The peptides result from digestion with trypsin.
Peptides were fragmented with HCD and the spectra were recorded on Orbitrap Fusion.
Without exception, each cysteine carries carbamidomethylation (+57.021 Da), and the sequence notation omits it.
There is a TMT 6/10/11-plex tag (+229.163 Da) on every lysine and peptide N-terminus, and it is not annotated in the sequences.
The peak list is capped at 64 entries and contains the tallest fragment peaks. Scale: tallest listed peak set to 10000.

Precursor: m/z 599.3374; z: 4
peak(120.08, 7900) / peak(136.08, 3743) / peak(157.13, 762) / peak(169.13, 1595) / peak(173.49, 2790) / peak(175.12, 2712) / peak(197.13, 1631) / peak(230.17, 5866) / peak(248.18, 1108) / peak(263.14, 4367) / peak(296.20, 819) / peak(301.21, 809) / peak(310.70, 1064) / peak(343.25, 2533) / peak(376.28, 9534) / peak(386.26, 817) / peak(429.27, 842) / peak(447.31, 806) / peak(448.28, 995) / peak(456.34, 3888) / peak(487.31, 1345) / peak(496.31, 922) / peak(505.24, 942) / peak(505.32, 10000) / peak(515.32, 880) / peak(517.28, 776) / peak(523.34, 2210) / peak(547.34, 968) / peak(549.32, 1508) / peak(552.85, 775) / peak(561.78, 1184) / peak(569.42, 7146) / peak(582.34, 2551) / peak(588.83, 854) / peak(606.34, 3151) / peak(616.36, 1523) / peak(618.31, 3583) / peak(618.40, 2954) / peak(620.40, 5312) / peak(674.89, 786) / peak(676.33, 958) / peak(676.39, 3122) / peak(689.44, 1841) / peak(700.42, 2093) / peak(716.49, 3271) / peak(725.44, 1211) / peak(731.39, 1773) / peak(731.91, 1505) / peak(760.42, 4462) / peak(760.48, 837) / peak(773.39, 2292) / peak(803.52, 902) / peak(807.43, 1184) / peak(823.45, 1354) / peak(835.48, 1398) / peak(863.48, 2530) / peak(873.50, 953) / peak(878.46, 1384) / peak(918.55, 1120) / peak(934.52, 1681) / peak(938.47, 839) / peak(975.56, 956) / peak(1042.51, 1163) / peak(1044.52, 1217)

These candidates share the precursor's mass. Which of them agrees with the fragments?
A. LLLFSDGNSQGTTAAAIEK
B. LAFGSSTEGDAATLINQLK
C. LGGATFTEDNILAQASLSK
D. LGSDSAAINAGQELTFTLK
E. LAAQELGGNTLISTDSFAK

A, sequence LLLFSDGNSQGTTAAAIEK.

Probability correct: 99%
Identified fragments:
120.08,F immonium
230.17,intact tag
343.25,b1+
376.28,y1+
456.34,b2+
487.31,y2-H2O+
505.32,y2+
569.42,b3+
618.40,y3+
689.44,y4+
716.49,b4+
760.48,y5+
803.52,b5+
918.55,b6+
975.56,b7+
Probably co-isolated: SWDIFFR/2 at m/z 600.33, with y1+ 175.12, y4+ 582.34, b3+ 618.31, b4+ 731.39, b5+ 878.46